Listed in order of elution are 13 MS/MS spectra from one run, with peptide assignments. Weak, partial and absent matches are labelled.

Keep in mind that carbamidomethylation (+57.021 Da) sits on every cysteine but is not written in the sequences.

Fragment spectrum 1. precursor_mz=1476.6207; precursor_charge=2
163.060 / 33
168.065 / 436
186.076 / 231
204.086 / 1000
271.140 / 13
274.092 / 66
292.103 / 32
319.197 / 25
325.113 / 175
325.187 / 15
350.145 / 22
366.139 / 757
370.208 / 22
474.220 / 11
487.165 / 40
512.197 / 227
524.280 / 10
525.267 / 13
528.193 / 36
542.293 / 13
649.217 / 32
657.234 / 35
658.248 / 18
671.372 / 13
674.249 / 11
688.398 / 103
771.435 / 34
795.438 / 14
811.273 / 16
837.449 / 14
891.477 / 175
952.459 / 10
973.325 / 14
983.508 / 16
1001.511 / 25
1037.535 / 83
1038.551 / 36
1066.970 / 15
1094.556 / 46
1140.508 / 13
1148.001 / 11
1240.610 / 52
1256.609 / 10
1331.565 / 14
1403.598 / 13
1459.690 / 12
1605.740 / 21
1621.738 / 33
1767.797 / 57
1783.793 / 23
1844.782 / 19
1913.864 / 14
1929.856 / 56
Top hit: VGN[Glycan:HexNAc5Hex5Fuc1NeuAc1]VTAK via the M+1 peak (90%)
Elemental formula: C116H195N15O72
Share of listed intensity explained: 80%
Interpreted peaks:
* 168.07 = ox HexNAc-2H2O
* 186.08 = ox HexNAc-H2O
* 204.09 = ox HexNAc
* 271.14 = b3
* 274.09 = ox NeuAc-H2O
* 292.10 = ox NeuAc
* 319.20 = y3
* 366.14 = ox HexHexNAc
* 370.21 = b4
* 512.20 = ox HexHexNAcFuc
* 524.28 = b6-H2O
* 525.27 = b6-NH3
* 528.19 = ox Hex2HexNAc
* 542.29 = b6
* 657.23 = ox HexHexNAcNeuAc
* 688.40 = Y0
* 891.48 = Y1
* 1037.54 = Y1+Fuc
* 1094.56 = Y2
* 1240.61 = Y2+Fuc
* 1256.61 = Y3

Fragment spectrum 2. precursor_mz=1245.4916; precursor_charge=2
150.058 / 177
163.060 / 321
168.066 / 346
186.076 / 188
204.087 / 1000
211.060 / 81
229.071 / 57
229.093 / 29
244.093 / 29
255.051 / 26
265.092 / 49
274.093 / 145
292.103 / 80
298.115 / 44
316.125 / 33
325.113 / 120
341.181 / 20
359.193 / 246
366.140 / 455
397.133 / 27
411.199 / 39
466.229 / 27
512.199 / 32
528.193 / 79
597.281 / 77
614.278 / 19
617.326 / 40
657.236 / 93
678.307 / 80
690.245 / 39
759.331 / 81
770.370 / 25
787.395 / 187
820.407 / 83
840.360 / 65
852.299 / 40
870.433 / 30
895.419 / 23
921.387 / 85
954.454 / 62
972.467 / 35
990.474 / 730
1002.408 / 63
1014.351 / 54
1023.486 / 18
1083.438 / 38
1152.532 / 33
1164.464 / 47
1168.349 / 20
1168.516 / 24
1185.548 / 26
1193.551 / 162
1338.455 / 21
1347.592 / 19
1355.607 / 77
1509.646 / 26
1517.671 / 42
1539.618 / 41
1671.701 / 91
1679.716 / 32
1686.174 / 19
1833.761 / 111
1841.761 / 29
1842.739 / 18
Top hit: NNSIPDK carrying about 1703 Da of N-glycan of unsettled composition (90%)
Interpreted peaks:
* 168.07 = ox HexNAc-2H2O
* 186.08 = ox HexNAc-H2O
* 204.09 = ox HexNAc
* 229.09 = b2
* 298.12 = b3-H2O
* 316.13 = b3
* 341.18 = y3-H2O
* 359.19 = y3
* 366.14 = ox HexHexNAc
* 411.20 = b4-H2O
* 528.19 = ox Hex2HexNAc
* 597.28 = Y2 2+
* 678.31 = Y3 2+
* 759.33 = Y4 2+
* 787.40 = Y0
* 840.36 = Y5 2+
* 990.47 = Y1
* 1193.55 = Y2
* 1355.61 = Y3
* 1517.67 = Y4
* 1679.72 = Y5

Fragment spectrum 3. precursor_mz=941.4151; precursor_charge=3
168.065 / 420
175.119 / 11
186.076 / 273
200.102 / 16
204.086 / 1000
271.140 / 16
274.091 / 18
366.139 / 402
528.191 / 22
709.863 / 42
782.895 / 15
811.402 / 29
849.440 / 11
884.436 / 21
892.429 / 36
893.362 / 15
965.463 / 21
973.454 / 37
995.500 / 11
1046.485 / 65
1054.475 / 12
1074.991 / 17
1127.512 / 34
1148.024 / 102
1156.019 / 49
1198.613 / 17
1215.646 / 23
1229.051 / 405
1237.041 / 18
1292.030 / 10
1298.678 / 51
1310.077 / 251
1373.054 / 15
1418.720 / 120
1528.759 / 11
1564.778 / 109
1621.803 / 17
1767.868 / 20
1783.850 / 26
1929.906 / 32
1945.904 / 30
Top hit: AQAALDKAN[Glycan:HexNAc4Hex4Fuc1]ASR (90%)
Elemental formula: C111H188N22O62
Share of listed intensity explained: 70%
Interpreted peaks:
* 168.07 = ox HexNAc-2H2O
* 175.12 = y1
* 186.08 = ox HexNAc-H2O
* 200.10 = b2
* 204.09 = ox HexNAc
* 271.14 = b3
* 366.14 = ox HexHexNAc
* 528.19 = ox Hex2HexNAc
* 709.86 = Y1 2+
* 782.90 = Y1+Fuc 2+
* 811.40 = Y2 2+
* 884.44 = Y2+Fuc 2+
* 892.43 = Y3 2+
* 973.45 = Y4 2+
* 1054.48 = Y5 2+
* 1215.65 = Y0
* 1418.72 = Y1
* 1564.78 = Y1+Fuc
* 1621.80 = Y2
* 1767.87 = Y2+Fuc
* 1783.85 = Y3
* 1945.90 = Y4

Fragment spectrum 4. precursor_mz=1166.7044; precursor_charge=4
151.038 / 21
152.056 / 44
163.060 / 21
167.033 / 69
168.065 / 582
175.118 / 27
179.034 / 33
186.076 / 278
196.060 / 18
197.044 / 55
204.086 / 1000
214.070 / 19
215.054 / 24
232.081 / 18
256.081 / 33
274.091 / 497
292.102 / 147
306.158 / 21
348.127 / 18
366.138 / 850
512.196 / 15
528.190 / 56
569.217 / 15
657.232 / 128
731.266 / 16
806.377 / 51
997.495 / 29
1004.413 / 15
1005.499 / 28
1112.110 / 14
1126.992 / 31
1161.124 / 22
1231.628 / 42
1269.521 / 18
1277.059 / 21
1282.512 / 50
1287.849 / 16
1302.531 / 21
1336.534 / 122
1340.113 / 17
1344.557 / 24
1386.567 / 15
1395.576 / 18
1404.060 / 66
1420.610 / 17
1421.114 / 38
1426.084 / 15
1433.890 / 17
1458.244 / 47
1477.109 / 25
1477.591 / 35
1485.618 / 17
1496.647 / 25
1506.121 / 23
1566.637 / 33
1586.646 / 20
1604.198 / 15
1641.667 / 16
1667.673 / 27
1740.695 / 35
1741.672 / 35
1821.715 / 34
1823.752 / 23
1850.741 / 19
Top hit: HSN[Glycan:HexNAc4Hex5Fuc1NeuAc1]CTHQQDAGVTCSDGSNLEMR (90%)
Elemental formula: C178H287N41O98S3
Share of listed intensity explained: 76%
Interpreted peaks:
* 168.07 = ox HexNAc-2H2O
* 175.12 = y1
* 186.08 = ox HexNAc-H2O
* 204.09 = ox HexNAc
* 274.09 = ox NeuAc-H2O
* 292.10 = ox NeuAc
* 306.16 = y2
* 366.14 = ox HexHexNAc
* 512.20 = ox HexHexNAcFuc
* 528.19 = ox Hex2HexNAc
* 657.23 = ox HexHexNAcNeuAc
* 806.38 = y7
* 1112.11 = Y4 3+
* 1269.52 = y11
* 1302.53 = Y0 2+
* 1404.06 = Y1 2+
* 1477.11 = Y1+Fuc 2+
* 1496.65 = y14
* 1586.65 = Y3 2+
* 1667.67 = Y4 2+
* 1850.74 = y17-NH3

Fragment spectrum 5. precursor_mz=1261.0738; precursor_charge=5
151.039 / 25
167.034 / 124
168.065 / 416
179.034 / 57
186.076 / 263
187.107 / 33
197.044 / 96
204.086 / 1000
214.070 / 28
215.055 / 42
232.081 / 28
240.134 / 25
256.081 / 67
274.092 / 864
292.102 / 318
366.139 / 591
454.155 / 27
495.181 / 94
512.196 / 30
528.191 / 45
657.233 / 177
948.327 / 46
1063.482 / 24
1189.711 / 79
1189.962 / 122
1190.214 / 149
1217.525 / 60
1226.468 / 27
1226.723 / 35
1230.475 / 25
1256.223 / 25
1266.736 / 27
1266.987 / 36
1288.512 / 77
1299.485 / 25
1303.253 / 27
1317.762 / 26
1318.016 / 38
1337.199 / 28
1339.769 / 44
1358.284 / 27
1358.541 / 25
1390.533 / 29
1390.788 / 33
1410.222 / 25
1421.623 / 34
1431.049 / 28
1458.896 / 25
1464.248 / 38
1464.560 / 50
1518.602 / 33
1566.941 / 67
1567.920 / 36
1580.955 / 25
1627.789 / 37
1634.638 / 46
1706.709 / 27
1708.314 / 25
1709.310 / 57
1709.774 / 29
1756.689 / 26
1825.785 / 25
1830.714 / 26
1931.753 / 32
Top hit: unassigned

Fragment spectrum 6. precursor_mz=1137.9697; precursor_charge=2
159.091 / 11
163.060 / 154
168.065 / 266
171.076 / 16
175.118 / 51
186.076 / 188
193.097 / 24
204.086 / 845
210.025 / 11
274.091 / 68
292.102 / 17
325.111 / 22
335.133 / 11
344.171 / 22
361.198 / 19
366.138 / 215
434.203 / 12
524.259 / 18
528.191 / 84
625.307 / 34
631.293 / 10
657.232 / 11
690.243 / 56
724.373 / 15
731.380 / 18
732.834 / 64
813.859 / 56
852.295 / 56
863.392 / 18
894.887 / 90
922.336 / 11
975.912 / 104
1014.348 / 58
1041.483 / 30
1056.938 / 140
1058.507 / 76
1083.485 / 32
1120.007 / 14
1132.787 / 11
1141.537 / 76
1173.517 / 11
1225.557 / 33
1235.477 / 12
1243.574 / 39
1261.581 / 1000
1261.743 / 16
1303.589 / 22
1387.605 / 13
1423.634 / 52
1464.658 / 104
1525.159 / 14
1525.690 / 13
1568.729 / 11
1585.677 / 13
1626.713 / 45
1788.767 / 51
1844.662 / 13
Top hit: GYNVTYWR plus an N-glycan near 1216 Da; its composition is open (90%)
Interpreted peaks:
* 159.09 = W immonium
* 168.07 = ox HexNAc-2H2O
* 175.12 = y1
* 186.08 = ox HexNAc-H2O
* 193.10 = a2
* 204.09 = ox HexNAc
* 335.13 = b3
* 344.17 = y2-NH3
* 361.20 = y2
* 366.14 = ox HexHexNAc
* 434.20 = b4
* 524.26 = y3
* 528.19 = ox Hex2HexNAc
* 625.31 = y4
* 631.29 = Y1 2+
* 724.37 = y5
* 732.83 = Y2 2+
* 813.86 = Y3 2+
* 894.89 = Y4 2+
* 975.91 = Y5 2+
* 1058.51 = Y0
* 1261.58 = Y1
* 1464.66 = Y2
* 1626.71 = Y3
* 1788.77 = Y4

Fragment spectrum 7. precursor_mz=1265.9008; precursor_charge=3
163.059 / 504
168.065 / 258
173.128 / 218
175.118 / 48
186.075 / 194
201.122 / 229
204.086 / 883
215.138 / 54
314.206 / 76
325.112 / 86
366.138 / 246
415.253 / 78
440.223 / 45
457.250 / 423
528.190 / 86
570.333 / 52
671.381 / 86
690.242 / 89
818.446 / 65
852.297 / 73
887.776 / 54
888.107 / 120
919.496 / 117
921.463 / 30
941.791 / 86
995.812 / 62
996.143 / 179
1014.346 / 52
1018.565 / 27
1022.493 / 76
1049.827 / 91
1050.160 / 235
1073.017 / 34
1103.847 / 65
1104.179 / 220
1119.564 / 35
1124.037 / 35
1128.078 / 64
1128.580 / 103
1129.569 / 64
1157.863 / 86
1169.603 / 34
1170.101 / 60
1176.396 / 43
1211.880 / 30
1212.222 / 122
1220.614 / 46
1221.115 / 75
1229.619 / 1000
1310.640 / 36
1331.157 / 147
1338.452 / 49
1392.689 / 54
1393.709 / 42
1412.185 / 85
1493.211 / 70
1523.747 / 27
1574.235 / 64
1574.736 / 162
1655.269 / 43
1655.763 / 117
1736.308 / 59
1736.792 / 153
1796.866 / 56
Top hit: TVLTPATNHMGN[Glycan:HexNAc2Hex7]VTFTIPANR (90%)
Elemental formula: C156H255N31O75S
Share of listed intensity explained: 70%
Interpreted peaks:
* 168.07 = ox HexNAc-2H2O
* 173.13 = a2
* 175.12 = y1
* 186.08 = ox HexNAc-H2O
* 201.12 = b2
* 204.09 = ox HexNAc
* 215.14 = int(LT)
* 314.21 = b3
* 366.14 = ox HexHexNAc
* 415.25 = b4
* 440.22 = y4-NH3
* 457.25 = y4
* 528.19 = ox Hex2HexNAc
* 570.33 = y5
* 671.38 = y6
* 818.45 = y7
* 887.78 = Y2 3+
* 888.11 = Y2 3+ 13C
* 919.50 = y8
* 941.79 = Y3 3+
* 995.81 = Y4 3+
* 996.14 = Y4 3+ 13C
* 1018.57 = y9
* 1049.83 = Y5 3+
* 1050.16 = Y5 3+ 13C
* 1128.08 = Y0 2+
* 1128.58 = Y0 2+ 13C
* 1229.62 = Y1 2+
* 1331.16 = Y2 2+
* 1412.19 = Y3 2+
* 1493.21 = Y4 2+
* 1574.24 = Y5 2+
* 1574.74 = Y5 2+ 13C

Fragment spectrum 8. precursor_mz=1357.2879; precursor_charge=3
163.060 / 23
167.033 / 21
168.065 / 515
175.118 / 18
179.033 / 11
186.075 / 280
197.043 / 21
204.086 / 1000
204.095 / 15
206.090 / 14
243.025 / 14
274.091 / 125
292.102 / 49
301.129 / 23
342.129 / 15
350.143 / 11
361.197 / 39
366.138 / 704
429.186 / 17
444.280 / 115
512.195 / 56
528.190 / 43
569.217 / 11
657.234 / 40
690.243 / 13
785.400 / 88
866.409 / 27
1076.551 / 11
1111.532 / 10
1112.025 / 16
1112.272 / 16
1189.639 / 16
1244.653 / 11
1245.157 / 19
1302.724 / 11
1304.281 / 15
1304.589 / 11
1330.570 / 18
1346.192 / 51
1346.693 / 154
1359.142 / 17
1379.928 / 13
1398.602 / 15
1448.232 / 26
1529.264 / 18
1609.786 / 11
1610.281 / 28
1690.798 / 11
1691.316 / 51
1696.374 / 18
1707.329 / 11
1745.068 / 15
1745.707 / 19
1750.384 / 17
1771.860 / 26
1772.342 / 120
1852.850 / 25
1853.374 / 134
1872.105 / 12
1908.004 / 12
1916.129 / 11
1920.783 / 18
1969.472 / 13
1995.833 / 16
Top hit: GNVISSHGNPILLNSSIPEDPSIK carrying about 1582 Da of N-glycan of unsettled composition (90%)
Interpreted peaks:
* 168.07 = ox HexNAc-2H2O
* 186.08 = ox HexNAc-H2O
* 204.09 = ox HexNAc
* 342.13 = int(PED)
* 366.14 = ox HexHexNAc
* 444.28 = y4
* 528.19 = ox Hex2HexNAc
* 785.40 = y7
* 866.41 = b9
* 1076.55 = b11
* 1189.64 = b12
* 1244.65 = Y0 2+
* 1245.16 = Y0 2+ 13C
* 1302.72 = b13
* 1346.19 = Y1 2+
* 1346.69 = Y1 2+ 13C
* 1609.79 = Y4 2+
* 1610.28 = Y4 2+ 13C
* 1690.80 = Y5 2+

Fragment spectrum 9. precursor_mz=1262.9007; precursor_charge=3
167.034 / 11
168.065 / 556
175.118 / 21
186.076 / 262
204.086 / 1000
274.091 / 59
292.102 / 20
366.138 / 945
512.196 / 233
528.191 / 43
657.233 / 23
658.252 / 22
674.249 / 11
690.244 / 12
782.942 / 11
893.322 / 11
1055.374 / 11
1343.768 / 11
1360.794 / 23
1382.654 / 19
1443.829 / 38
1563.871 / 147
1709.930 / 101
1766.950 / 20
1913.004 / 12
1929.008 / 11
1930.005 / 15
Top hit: no confident match

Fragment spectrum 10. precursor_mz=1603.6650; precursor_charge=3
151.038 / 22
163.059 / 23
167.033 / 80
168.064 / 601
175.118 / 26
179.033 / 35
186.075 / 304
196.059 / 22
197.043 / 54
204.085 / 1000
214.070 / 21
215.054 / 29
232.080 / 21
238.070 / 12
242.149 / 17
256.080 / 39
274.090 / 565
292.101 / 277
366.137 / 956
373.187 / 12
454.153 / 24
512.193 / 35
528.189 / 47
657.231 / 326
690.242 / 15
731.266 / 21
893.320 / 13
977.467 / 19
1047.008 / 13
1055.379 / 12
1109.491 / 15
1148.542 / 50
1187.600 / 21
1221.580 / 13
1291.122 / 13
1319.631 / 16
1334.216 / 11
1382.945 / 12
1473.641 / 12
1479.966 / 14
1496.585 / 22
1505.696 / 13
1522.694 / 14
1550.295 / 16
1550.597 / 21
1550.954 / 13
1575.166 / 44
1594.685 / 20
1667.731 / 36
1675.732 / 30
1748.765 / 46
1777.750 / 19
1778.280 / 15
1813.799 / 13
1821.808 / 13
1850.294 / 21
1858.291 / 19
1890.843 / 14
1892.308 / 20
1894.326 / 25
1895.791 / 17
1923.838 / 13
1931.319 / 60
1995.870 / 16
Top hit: IQMLSFAGEPLPQN[Glycan:HexNAc5Hex6Fuc1NeuAc2]SSM[Oxidation]AR (90%)
Elemental formula: C193H314N32O104S2
Share of listed intensity explained: 80%
Interpreted peaks:
* 168.06 = ox HexNAc-2H2O
* 175.12 = y1
* 186.08 = ox HexNAc-H2O
* 204.09 = ox HexNAc
* 242.15 = b2
* 274.09 = ox NeuAc-H2O
* 292.10 = ox NeuAc
* 366.14 = ox HexHexNAc
* 373.19 = b3
* 512.19 = ox HexHexNAcFuc
* 528.19 = ox Hex2HexNAc
* 657.23 = ox HexHexNAcNeuAc
* 977.47 = b9
* 1047.01 = Y0 2+
* 1148.54 = Y1 2+
* 1187.60 = b11
* 1221.58 = Y1+Fuc 2+

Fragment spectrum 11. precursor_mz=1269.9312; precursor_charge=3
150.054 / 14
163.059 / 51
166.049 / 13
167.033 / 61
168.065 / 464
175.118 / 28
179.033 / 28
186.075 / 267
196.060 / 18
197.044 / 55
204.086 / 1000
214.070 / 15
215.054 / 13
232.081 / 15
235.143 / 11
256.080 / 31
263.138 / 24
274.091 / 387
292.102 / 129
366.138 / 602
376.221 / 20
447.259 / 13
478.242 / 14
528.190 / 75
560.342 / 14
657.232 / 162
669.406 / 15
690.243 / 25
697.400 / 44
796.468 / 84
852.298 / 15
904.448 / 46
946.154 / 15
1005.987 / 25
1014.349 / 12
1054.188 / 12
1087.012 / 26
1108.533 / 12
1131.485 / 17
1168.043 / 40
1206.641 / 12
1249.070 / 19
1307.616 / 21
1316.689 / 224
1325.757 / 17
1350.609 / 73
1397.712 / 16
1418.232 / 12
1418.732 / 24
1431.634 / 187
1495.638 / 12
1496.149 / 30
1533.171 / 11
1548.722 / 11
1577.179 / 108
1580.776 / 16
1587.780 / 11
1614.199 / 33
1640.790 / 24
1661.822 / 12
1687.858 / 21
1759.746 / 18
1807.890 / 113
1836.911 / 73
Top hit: VYIIAHVPVGYLPSSQNITAMR carrying about 1378 Da of N-glycan of unsettled composition (90%)
Interpreted peaks:
* 168.07 = ox HexNAc-2H2O
* 175.12 = y1
* 186.08 = ox HexNAc-H2O
* 204.09 = ox HexNAc
* 235.14 = a2
* 263.14 = b2
* 366.14 = ox HexHexNAc
* 376.22 = b3
* 478.24 = y4
* 528.19 = ox Hex2HexNAc
* 560.34 = b5
* 669.41 = a6
* 697.40 = b6
* 796.47 = b7
* 1316.69 = Y1 2+
* 1325.76 = b12
* 1418.23 = Y2 2+
* 1418.73 = Y2 2+ 13C

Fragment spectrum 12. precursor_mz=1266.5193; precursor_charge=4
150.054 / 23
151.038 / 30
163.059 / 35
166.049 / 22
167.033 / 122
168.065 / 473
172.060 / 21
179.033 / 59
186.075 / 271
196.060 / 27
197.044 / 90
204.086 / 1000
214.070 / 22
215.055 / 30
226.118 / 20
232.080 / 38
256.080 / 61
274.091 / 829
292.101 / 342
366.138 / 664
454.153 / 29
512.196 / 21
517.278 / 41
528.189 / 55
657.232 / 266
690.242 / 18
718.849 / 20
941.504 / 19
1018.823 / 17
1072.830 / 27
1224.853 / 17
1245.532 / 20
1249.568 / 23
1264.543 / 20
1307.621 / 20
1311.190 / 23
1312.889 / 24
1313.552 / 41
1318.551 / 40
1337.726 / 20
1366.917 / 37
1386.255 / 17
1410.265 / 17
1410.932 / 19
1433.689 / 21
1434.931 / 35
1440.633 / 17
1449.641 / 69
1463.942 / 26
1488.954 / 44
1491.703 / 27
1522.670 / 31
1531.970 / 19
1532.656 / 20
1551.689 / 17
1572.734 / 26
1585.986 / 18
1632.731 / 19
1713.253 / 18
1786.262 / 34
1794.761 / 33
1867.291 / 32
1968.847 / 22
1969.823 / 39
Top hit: no peptide assigned

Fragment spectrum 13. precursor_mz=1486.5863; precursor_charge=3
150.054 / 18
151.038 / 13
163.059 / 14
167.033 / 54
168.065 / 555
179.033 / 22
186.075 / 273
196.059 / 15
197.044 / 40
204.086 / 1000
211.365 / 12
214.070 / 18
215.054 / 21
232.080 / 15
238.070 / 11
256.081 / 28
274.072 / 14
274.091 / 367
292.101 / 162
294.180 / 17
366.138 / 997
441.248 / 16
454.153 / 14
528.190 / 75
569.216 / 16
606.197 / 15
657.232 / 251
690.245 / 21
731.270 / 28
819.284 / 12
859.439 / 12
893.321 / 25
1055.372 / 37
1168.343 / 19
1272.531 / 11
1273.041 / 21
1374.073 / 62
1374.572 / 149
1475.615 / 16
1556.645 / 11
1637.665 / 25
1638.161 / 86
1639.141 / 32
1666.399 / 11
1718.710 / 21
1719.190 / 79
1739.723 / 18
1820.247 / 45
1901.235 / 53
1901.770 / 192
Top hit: unknown

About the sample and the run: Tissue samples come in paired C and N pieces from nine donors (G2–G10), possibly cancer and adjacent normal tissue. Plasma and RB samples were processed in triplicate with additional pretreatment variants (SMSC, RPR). Proteolytic enzyme: trypsin. The spectra were recorded with HCD fragmentation.